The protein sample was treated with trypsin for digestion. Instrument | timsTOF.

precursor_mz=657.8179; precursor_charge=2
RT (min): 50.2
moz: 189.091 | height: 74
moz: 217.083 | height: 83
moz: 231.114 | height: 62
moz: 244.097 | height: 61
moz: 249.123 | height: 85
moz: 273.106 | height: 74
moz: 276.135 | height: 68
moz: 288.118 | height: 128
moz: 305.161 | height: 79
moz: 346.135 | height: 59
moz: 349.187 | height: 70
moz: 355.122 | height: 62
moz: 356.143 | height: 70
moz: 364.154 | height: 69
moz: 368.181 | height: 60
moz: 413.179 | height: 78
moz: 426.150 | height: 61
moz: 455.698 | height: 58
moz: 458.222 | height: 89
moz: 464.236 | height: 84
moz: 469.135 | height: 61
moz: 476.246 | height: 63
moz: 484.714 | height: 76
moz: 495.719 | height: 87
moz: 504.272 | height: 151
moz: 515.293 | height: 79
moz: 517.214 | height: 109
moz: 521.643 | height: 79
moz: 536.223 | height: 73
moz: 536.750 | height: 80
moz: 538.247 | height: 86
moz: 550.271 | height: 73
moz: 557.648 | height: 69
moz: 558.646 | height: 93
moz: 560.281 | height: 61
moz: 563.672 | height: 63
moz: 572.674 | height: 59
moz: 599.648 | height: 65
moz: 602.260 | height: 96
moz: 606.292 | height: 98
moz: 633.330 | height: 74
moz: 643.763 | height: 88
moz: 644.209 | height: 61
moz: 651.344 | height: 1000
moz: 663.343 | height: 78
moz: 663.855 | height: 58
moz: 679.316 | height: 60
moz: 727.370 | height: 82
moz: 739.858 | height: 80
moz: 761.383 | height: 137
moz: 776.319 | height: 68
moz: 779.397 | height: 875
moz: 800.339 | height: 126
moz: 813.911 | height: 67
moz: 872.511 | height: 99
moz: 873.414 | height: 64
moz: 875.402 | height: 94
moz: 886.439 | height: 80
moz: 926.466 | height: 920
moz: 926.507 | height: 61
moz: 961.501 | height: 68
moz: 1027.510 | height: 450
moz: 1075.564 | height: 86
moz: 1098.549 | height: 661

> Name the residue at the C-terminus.
R, that is, arginine.

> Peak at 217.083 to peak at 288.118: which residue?
Gap: 71.035 | Match: alanine (A) | Residue mass: 71.037

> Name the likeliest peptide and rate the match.
SEATFQFTVER
Reliability: very strong

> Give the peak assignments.
504.272 (y4), 651.344 (y5), 779.397 (y6), 926.466 (y7), 1027.510 (y8), 1098.549 (y9), 217.083 (b2), 288.118 (b3), 536.223 (b5), 633.330 (y5-18), 761.383 (y6-18), 249.123 (TF internal), 476.246 (QFTV internal)

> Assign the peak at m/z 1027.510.
What appears at m/z 1027.510 is y8, namely the last 8 residues (TFQFTVER), charge 1+.

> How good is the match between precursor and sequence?
The expected m/z is 657.8199, making the error -3.0 ppm.

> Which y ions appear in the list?
y4, y5, y6, y7, y8 and y9.